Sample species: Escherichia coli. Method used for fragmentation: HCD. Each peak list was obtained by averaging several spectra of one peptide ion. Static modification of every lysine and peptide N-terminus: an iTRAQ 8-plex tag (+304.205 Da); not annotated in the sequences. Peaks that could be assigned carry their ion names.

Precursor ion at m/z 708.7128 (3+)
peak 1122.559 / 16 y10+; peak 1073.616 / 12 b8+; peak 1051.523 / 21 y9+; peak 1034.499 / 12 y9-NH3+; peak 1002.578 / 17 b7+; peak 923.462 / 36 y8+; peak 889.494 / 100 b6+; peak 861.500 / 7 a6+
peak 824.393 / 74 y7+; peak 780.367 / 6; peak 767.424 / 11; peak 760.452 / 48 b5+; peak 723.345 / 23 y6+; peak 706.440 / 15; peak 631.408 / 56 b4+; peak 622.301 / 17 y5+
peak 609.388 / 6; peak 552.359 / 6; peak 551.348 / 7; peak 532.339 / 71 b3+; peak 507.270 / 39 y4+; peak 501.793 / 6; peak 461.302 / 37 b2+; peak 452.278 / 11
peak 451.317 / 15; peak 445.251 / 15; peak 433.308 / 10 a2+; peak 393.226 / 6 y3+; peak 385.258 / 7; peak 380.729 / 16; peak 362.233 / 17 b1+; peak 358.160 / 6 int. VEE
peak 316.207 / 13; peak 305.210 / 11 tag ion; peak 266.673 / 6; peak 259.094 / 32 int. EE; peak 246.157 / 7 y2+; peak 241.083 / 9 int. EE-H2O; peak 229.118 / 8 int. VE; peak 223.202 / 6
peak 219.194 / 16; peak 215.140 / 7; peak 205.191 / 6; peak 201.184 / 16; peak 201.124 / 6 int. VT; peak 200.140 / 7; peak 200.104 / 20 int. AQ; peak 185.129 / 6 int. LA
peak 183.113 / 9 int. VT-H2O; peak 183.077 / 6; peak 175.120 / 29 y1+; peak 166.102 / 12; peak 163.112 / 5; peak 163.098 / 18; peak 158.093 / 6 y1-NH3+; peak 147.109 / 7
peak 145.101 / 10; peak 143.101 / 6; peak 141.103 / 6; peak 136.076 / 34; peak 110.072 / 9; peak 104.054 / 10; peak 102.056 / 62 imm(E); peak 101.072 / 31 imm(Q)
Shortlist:
- GVAVEELAQVTTDNFAR	secure
Calculated mass: 2123.1166 Da; Share of listed intensity explained: 73%; Bonds covered: 16 of 16; Source protein: Uncharacterized metal-dependent hydrolase YcfH (ycfH, P0AFQ7); Protein's organism: Escherichia coli; Order taken from the database: none